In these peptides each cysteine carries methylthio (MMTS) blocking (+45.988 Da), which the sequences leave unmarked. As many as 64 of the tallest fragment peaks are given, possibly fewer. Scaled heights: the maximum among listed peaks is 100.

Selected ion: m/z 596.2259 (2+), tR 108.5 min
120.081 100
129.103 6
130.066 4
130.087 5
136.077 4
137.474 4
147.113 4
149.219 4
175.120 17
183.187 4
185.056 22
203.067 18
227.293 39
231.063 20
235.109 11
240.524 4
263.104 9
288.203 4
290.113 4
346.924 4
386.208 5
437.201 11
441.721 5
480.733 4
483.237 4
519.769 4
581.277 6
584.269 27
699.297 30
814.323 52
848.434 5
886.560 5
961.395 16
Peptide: DDFDDFCLR 0.50 or DDFDDFCIR 0.50
Measured neutral mass: 1190.437 Da
Fragment assignments (top candidate): y_1 175.120, y_2 288.203, y_3 437.201, y_4 584.269, y_5 699.297, y_6 814.323, y_7 961.395, b_2 231.063, a_2 203.067, internal DF-CO 235.109, internal DF 263.104, imm F 120.081

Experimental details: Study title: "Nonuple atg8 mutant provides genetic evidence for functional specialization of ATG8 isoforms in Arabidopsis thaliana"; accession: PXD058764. Taxon: Arabidopsis thaliana. The digest was prepared with trypsin. Setup: Orbitrap Exploris 480, HCD.